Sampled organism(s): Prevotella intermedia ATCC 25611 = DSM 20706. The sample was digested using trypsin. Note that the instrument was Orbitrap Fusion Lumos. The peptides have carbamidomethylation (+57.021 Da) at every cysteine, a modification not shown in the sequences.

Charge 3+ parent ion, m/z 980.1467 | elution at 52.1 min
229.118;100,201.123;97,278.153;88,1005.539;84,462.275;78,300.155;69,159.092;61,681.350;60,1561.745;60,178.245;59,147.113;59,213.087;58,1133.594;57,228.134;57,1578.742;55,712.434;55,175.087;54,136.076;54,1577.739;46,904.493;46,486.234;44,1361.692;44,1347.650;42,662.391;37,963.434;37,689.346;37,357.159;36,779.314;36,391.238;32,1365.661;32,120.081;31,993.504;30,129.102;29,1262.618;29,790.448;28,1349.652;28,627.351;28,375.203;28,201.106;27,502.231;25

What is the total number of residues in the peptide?
The peptide has 27 residues.

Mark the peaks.
129.102 y1-H2O, 147.113 y1, 159.092 imm. W, 201.123 a2, 213.087 int PD, 229.118 b2, 278.153 y2, 300.155 b3, 357.159 int PMQ, 391.238 y3, 462.275 y4, 486.234 b4, 662.391 y6, 681.350 y12++, 790.448 y7, 904.493 y8, 1005.539 y9, 1133.594 y10, 1347.650 b13-H2O, 1361.692 y12, 1365.661 b13, 1577.739 b15, 1578.742 b15 13C

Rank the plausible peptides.
DLAWIALHGPM[Oxidation]GSPDPMQTNQSIAIMK
How sure: near certain, 98%

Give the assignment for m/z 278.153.
The ion at m/z 278.153 is y2, corresponding to the last 2 residues (MK), charge 1+.